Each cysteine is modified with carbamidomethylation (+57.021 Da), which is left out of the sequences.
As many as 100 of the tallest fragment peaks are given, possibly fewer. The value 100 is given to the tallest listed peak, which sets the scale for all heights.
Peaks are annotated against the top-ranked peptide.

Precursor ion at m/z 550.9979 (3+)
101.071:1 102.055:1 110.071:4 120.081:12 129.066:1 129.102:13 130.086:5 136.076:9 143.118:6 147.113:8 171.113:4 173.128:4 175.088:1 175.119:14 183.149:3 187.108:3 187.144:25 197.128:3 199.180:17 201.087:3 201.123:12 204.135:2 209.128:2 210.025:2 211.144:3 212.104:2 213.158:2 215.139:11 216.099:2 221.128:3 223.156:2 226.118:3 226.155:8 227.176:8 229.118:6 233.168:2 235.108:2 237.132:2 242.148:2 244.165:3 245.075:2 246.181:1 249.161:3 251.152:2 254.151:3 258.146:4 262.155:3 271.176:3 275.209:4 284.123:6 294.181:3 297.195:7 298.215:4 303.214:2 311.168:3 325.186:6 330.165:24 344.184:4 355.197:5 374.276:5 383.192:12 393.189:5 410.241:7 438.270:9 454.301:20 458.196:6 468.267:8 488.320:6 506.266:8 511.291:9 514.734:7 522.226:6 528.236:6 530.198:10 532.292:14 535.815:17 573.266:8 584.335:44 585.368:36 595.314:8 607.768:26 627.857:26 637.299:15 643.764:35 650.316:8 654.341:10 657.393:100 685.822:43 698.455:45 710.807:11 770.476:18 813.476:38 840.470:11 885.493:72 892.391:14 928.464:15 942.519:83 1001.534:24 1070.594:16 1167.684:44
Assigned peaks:
y1: 175.119
y4: 488.320
y5: 585.368
y6: 698.455
y7: 813.476
y8: 942.519
y9++: 535.815
y10: 1167.684
y10++: 584.335
y11++: 627.857
b2: 227.176
b3: 298.215
y2-NH3: 271.176
b9-H2O++: 468.267
a2: 199.180
internal-AVS: 258.146
internal-PKE: 355.197
E immonium: 102.055
Ranked matches:
* LIAVSPKEDLPSLLR (confidence 0.99)
Mods: none; Bonds covered: 11 of 14; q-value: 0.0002; Protein match: PUM-HD domain-containing protein (PPAR00522_LOCUS12425, A0A7S0V379); Neutral mass: 1649.972 Da; Order not shown by the fragments: S12-L14

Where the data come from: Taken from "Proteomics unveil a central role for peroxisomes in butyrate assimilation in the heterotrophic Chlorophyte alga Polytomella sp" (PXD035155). The sample under study is from Polytomella sp. SAG 198.80. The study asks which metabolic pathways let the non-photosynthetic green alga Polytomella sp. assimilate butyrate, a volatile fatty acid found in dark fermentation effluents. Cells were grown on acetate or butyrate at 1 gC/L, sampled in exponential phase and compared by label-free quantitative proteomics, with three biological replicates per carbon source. Sample conditions: strain: SAG 198.80; material: cells; medium: HBP medium with butyrate (1 gC/L); time: exponential growth phase. Digestion was done with trypsin. Instrument = Q Exactive HF.